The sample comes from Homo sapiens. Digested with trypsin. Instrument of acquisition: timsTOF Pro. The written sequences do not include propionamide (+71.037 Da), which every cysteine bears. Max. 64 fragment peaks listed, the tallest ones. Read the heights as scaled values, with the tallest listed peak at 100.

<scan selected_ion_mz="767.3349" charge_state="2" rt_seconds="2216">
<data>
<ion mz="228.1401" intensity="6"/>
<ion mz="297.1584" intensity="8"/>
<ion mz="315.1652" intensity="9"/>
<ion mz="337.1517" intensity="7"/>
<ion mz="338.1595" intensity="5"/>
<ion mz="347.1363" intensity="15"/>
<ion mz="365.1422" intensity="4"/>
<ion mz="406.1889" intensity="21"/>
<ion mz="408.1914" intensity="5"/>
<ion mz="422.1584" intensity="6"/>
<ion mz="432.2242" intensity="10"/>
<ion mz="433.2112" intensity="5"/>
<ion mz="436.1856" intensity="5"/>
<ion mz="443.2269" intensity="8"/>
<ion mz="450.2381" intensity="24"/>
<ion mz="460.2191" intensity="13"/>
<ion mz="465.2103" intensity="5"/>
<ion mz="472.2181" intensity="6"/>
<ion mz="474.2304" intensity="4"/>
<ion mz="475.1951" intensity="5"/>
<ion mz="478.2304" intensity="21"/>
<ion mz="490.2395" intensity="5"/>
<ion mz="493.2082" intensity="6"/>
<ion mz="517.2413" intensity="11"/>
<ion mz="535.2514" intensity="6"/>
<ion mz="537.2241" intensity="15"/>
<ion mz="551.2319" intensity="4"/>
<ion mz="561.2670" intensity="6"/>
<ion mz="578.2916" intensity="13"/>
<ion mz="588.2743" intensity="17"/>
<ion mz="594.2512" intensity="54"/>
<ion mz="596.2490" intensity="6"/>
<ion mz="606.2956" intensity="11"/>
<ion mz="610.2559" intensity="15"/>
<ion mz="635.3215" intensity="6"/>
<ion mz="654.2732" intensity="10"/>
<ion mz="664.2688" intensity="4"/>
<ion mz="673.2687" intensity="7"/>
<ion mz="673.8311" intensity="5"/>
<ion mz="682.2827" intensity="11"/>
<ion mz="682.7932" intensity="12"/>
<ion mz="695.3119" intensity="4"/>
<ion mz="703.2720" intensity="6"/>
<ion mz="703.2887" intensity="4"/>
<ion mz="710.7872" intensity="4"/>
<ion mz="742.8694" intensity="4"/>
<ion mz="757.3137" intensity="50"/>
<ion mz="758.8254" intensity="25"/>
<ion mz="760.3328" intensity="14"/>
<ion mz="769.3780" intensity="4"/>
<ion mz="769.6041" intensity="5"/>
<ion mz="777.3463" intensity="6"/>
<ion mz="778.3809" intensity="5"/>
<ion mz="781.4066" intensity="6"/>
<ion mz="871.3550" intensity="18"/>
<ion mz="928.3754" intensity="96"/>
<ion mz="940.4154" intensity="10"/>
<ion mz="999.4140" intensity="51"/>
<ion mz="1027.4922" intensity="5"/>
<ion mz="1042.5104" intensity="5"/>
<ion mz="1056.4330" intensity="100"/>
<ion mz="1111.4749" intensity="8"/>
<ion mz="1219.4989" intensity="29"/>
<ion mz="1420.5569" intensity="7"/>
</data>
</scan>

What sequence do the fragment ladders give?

From precursor m/z 767.3349 and charge 2+, the neutral mass comes to 1532.655 Da.

The y ions, taken from the C-terminus, build up from water plus a proton (19.018):
y? 406.1889: +387.1711 = an open gap
y? 537.2241: +131.0352 = M
y? 594.2512: +57.0271 = G
y? 757.3137: +163.0625 = Y
y? 871.3550: +114.0413 = N
y? 928.3754: +57.0204 = G
y? 999.4140: +71.0386 = A
y? 1056.4330: +57.0190 = G
y? 1219.4989: +163.0659 = Y
y? 1420.5569: +201.0580 = a gap, perhaps N + S
Gap between the last y ion and the whole peptide (MH+): 113.11 = L/I

b ladder as read from the N-terminus, with a proton (1.007) as the base:
b? 315.1652: +314.1579 = a gap, perhaps K + W
b? 478.2304: +163.0652 = Y
b? 535.2514: +57.0210 = G
b? 606.2956: +71.0442 = A
b? 777.3463: +171.0507 = a gap, perhaps G + N
b? 940.4154: +163.0691 = Y

So far the sequence reads L[201.0580]YGAGNYGM[387.1711], with masses in place of the unread parts. Any L could be I.

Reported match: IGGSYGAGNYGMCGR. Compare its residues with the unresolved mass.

The gap of 201.0580 is GGS, calculated 201.075.
The gap of 387.1711 is C(+71.04)GR, calculated 387.169.
Calculated mass 1532.650 Da; observed 1532.655 Da.

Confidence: confident, 99%
Interpreted peaks:
* 1056.4330 = y10
* 928.3754 = y8
* 594.2512 = y5
* 999.4140 = y9
* 757.3137 = y6
* 1219.4989 = y11
* 758.8254 = p-17^2
* 450.2381 = a5
* 406.1889 = y3
* 478.2304 = b5
* 871.3550 = y7
* 588.2743 = b7-18
* 610.2559 = y11^2
* 537.2241 = y4
* 760.3328 = b9-17
* 578.2916 = a7
* 460.2191 = b5-18
* 517.2413 = b6-18
* 682.2827 = y13^2
* 606.2956 = b7
* 940.4154 = b10
* 315.1652 = b4
* 297.1584 = b4-18
* 1420.5569 = y14
* 673.2687 = y13-18^2
* 535.2514 = b6
* 777.3463 = b9
* 436.1856 = y7^2
* 710.7872 = y14^2